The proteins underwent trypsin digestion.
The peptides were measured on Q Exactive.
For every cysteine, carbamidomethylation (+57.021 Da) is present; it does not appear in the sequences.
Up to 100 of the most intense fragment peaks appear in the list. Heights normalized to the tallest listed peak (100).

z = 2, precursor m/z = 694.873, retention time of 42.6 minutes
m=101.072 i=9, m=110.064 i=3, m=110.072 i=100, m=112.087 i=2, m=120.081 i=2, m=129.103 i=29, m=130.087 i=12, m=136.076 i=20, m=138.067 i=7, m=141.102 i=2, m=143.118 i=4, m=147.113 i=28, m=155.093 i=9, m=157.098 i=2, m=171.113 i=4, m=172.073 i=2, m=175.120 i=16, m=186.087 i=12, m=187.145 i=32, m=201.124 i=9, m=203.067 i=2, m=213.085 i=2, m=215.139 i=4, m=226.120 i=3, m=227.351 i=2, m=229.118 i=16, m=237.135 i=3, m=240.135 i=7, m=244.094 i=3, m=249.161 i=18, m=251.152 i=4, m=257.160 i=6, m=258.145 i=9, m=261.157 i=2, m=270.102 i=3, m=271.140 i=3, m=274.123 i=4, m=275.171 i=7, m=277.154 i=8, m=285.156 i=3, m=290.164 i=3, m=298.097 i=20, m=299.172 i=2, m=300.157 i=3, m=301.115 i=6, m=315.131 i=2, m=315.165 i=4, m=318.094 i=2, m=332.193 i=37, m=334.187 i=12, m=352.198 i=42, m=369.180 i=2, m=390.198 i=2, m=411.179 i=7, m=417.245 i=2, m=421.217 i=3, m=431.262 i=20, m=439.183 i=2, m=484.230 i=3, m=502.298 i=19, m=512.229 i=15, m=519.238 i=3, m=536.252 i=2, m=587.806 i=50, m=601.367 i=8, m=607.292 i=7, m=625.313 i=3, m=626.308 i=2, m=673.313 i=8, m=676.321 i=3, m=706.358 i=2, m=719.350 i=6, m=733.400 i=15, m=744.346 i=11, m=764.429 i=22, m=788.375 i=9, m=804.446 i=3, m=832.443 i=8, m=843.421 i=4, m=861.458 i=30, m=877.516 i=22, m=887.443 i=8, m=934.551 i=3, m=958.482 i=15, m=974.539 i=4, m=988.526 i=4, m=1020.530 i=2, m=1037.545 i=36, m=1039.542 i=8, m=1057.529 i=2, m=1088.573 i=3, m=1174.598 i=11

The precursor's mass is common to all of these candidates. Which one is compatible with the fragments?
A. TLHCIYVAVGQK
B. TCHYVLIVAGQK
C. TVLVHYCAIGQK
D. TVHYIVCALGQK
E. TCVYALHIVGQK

Choice A (TLHCIYVAVGQK). Totals of matched b and y ions: 18 for A, 6 for B, 5 for C, 5 for D and 6 for E.

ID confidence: high
Peak labels:
Q immonium: 101.072
H immonium: 110.072
y1-H2O: 129.103
y1-NH3: 130.087
Y immonium: 136.076
internal VA-CO: 143.118
y1: 147.113
internal VG: 157.098
internal VA: 171.113
internal GQ: 186.087
a2: 187.145
b2: 215.139
internal IY-CO: 249.161
internal LH: 251.152
y2-H2O: 257.160
y2-NH3: 258.145
internal HC-CO: 270.102
internal CI: 274.123
y2: 275.171
internal IY: 277.154
internal VGQ: 285.156
internal HC: 298.097
y3-NH3: 315.165
y3: 332.193
b3-H2O: 334.187
b3: 352.198
internal LHC: 411.179
y4: 431.262
a4: 484.230
y5: 502.298
b4: 512.229
internal CIYV: 536.252
y10²⁺: 587.806
y6: 601.367
b5: 625.313
y7: 764.429
b6: 788.375
y8: 877.516
b7: 887.443
b8: 958.482
y9: 1037.545
b9-H2O: 1039.542
y10: 1174.598